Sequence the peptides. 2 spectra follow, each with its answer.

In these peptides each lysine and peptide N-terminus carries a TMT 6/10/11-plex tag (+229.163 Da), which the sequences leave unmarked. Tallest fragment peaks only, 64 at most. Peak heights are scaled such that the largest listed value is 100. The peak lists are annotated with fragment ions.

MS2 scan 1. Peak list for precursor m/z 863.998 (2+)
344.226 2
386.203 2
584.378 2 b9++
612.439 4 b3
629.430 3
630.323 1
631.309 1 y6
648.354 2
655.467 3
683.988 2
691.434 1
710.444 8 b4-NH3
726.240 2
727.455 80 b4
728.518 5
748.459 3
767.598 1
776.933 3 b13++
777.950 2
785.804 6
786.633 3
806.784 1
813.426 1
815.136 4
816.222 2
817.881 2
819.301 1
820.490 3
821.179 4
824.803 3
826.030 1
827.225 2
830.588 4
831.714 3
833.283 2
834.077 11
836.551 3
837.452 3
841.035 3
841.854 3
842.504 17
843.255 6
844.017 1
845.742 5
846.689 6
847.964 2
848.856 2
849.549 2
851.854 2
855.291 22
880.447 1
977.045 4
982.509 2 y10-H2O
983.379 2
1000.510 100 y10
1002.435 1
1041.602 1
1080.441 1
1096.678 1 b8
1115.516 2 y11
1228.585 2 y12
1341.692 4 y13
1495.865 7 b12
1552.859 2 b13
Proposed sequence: RLLDGLAQAQAEGR
P(correct): 99%
Formula: C70[13C]4H128N23[15N]O23
Calculated monoisotopic mass: 1725.9689 Da
Precursor neutral mass: 1725.981 Da
Order not fixed by the main ion series: G5-Q8, Q10-E12

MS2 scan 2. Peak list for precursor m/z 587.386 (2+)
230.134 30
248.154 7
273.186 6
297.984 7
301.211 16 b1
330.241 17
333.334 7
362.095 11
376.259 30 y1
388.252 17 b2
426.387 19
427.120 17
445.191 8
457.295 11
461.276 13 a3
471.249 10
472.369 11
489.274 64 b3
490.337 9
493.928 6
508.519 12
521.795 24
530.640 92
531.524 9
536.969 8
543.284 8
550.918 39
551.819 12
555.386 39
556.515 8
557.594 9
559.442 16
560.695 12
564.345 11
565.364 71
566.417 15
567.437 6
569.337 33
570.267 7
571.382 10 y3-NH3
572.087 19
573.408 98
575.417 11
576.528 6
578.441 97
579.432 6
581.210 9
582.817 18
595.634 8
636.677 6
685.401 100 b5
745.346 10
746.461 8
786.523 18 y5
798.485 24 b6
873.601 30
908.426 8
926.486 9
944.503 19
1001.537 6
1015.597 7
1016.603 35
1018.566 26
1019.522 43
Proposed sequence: ASTPVLK
P(correct): 95%
Formula: C48[13C]8H98N10[15N]2O14
Calculated monoisotopic mass: 1172.7535 Da
Precursor neutral mass: 1172.757 Da
Order not fixed by the main ion series: P4-V5

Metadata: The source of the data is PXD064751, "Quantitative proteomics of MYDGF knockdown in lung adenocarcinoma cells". Source organism: Homo sapiens. Protein in TEABC, TCEP reduction, MMTS alkylation, trypsin digestion, TMT 6-plex labelling and pooling; SCX fractionation then nano reversed-phase C18 LC-MS/MS on an Orbitrap Fusion Lumos. The digestion used trypsin. Spectra from Orbitrap Fusion Lumos, fragmentation method CID.